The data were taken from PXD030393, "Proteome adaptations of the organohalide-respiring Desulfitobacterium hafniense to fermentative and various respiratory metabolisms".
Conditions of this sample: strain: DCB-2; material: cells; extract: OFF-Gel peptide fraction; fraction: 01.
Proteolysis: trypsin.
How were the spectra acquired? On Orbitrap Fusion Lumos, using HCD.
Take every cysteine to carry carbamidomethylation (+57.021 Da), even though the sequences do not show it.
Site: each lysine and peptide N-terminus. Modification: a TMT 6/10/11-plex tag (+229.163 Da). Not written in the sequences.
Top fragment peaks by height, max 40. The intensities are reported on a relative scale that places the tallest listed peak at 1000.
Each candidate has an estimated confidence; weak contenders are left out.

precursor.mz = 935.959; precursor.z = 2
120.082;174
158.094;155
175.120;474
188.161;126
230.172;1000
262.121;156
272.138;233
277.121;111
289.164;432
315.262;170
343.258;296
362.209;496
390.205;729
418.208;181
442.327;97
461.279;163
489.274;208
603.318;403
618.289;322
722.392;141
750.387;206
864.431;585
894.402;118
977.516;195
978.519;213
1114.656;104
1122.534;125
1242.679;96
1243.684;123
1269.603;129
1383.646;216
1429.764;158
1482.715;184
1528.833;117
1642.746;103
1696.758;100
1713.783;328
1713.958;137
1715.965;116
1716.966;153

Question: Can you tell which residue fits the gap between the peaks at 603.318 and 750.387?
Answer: Between the peaks lies a gap of 147.069, matching phenylalanine (F), for which the residue mass is 147.068.

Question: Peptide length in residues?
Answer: It has 13 residues.

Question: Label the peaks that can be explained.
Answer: 230.17 = intact tag; 390.21 = b1+; 864.43 = b5+; 362.21 = a1+; 175.12 = y1+; 289.16 = y2+; 603.32 = b3+; 618.29 = y5+; 272.14 = y2-NH3+; 978.52 = b6+ isotope; 489.27 = b2+; 750.39 = b4+; 977.52 = b6+; 418.21 = y3+; 120.08 = immonium F; 461.28 = a2+; 262.12 = internal-NF; 158.09 = y1-NH3+; 722.39 = a4+; 894.40 = y7+; 277.12 = internal-FE

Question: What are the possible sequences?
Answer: CVNFNIFEAEENR - 0.99

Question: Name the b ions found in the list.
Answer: b1, b2, b3, b4, b5 and b6.